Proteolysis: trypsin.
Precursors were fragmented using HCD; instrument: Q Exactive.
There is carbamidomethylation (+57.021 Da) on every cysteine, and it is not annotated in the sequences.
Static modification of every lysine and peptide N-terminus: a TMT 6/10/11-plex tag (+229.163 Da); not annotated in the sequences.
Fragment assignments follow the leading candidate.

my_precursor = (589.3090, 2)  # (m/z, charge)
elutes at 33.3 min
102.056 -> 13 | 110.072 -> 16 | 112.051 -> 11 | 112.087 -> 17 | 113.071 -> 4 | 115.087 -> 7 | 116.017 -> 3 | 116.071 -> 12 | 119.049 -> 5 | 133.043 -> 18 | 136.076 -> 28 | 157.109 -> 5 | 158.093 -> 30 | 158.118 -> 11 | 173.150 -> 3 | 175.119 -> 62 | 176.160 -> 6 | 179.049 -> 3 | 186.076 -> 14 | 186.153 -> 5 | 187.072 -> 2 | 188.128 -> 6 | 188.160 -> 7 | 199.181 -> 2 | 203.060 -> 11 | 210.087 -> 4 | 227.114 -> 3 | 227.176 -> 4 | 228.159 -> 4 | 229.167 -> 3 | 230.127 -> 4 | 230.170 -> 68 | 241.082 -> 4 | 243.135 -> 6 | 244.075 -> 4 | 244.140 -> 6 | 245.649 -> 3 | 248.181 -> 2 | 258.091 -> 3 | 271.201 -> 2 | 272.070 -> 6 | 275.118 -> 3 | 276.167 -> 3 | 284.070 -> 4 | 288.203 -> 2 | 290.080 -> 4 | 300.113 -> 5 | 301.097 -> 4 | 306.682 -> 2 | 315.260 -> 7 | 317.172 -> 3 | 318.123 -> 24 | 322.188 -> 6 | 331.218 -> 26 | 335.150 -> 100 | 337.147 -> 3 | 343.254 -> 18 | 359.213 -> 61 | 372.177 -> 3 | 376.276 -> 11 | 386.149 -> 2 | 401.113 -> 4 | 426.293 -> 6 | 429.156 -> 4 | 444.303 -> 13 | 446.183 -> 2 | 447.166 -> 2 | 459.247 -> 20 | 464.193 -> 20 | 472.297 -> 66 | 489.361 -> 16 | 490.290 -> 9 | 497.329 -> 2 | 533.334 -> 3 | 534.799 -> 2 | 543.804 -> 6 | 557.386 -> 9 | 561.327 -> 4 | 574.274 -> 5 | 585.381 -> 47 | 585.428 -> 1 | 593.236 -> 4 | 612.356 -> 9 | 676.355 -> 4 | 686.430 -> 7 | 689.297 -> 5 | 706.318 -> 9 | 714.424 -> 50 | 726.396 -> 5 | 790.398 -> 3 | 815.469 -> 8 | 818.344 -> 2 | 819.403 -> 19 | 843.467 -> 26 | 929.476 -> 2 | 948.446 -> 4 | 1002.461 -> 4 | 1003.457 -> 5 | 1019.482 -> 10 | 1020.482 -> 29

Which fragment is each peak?
ion	m/z
immonium E	102.056
immonium R-NH3	112.087
immonium C(cam)	133.043
y1-H2O	157.109
y1-NH3	158.093
y1	175.119
int. LL-CO	199.181
int. LL	227.176
whole tag	230.170
int. LE	243.135
int. EC-H2O	272.070
int. EC	290.080
y2-NH3	318.123
a1	331.218
y2	335.150
b1	359.213
int. LEE	372.177
a2	444.303
y3-H2O	446.183
y3-NH3	447.166
y3	464.193
b2	472.297
a3	557.386
b3	585.381
y4	593.236
a4	686.430
y5-NH3	689.297
y5	706.318
b4	714.424
a5	815.469
y6	819.403
b5	843.467

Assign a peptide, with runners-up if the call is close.
ELLEECR
Confidence: very strong

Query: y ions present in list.
y1, y2, y3, y4, y5 and y6.